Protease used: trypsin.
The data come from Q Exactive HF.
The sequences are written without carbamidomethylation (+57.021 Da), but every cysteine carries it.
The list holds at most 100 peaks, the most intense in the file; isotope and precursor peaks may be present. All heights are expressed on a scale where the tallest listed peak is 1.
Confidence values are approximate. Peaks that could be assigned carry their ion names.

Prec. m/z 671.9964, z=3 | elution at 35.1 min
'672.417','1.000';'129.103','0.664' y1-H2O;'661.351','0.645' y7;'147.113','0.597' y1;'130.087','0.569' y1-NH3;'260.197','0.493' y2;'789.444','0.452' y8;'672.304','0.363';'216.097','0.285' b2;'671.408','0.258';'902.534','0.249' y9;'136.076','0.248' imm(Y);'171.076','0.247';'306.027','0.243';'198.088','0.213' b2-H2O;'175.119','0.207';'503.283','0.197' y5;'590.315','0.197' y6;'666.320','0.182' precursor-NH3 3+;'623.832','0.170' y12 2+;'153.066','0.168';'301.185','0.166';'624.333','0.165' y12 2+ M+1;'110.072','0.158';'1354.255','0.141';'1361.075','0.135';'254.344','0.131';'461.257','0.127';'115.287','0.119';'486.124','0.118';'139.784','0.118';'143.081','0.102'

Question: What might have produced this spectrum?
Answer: QSSSTNYTNELKASGGEIK, probability 0.99

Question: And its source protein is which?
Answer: LIM domain and actin-binding protein 1 (LIMA1, Q9UHB6), residues 281 to 299.

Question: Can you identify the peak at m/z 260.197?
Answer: The peak at m/z 260.197 is the ion y2, which here means the last 2 residues (IK), charge 1+.